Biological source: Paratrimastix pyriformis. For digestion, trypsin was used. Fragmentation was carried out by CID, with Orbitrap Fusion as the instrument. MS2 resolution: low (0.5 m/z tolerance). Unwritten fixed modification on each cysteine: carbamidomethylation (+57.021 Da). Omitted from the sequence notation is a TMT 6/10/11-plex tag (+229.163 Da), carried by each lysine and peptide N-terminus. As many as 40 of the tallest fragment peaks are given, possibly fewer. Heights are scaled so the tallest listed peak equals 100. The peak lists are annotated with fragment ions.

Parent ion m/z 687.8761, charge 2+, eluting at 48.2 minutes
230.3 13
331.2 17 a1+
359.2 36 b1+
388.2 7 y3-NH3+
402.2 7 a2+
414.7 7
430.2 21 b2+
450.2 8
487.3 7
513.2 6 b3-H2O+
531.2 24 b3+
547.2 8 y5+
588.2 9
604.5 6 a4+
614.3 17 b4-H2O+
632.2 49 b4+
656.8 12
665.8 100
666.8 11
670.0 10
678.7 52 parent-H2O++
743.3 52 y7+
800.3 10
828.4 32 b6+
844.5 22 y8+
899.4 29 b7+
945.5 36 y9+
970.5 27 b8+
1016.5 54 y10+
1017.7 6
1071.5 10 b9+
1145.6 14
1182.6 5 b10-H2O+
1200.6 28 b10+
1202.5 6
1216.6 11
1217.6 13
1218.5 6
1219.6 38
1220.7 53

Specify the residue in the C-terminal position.
Arginine, symbol R.

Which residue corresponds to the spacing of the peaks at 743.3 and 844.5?
A residue mass of 101.0, that of threonine (T), matches the observed gap of 101.2.

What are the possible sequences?
* EATTPVAATER, 99%

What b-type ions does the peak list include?
b1, b2, b3, b4, b6, b7, b8, b9 and b10.

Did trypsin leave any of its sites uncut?
None were missed.

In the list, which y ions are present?
y5, y7, y8, y9 and y10.

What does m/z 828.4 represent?
You are looking at b6+ at m/z 828.4, which corresponds to the first 6 residues (EATTPV), charge 1+.